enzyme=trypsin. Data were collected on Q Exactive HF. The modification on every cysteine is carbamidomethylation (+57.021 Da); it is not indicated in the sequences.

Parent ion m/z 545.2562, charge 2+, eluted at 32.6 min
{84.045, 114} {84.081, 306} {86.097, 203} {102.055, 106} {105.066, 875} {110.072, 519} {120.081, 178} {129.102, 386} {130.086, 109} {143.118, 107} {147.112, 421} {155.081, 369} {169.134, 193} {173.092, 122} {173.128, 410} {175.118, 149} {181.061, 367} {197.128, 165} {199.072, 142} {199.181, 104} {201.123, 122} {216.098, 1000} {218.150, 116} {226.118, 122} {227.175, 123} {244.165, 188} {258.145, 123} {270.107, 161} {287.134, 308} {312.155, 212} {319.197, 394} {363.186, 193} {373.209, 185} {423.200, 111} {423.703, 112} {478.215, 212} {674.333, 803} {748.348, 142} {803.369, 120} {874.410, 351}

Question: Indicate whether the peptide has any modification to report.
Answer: Modifications to report: none.

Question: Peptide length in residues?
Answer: Its length is 10 residues.

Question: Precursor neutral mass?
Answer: (m/z − 1.00728) × 2 = 1088.498 Da.

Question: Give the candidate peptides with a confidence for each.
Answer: SQAEPVDSEK (99%)

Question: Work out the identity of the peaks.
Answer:
84.05	imm E-H2O
84.08	imm K-NH3
102.06	imm E
129.10	y1-H2O
130.09	y1-NH3
147.11	y1
199.07	b2-NH3
216.10	b2
258.15	y2-H2O
270.11	b3-NH3
287.13	b3
312.16	internal-PVD
363.19	y3
478.22	y4
674.33	y6
803.37	y7
874.41	y8

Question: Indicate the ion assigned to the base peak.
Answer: m/z 216.098, ion b2, the first 2 residues (SQ), charge 1+.

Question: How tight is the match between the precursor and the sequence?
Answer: Calculation gives m/z 545.2566, hence an error of -0.7 ppm.